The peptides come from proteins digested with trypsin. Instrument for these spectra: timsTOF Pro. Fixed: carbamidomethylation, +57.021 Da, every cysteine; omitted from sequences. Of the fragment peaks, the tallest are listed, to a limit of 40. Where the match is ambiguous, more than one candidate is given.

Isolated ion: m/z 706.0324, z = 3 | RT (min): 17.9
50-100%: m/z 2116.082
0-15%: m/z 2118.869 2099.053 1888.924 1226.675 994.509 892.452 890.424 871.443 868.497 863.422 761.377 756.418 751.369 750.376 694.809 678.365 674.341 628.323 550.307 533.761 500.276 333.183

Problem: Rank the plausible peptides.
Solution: KVYVQHLMVQEGEELWK - almost certain

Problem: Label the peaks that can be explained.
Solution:
| m/z | ion |
|---|---|
| 761.377 | y6 |
| 890.424 | y7 |
| 863.422 | y14(2+) |
| 1888.924 | y15 |
| 994.509 | y16(2+) |
| 868.497 | b7 |
| 500.276 | b8(2+) |
| 1226.675 | b10 |
| 678.365 | b11(2+) |
| 892.452 | b15(2+) |
| 2116.082 | precursor |

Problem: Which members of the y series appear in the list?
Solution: y6, y7, y14, y15 and y16.

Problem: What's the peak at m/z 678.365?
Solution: The peak at m/z 678.365 belongs to b11(2+), i.e. the first 11 residues (KVYVQHLMVQE), charge 2+.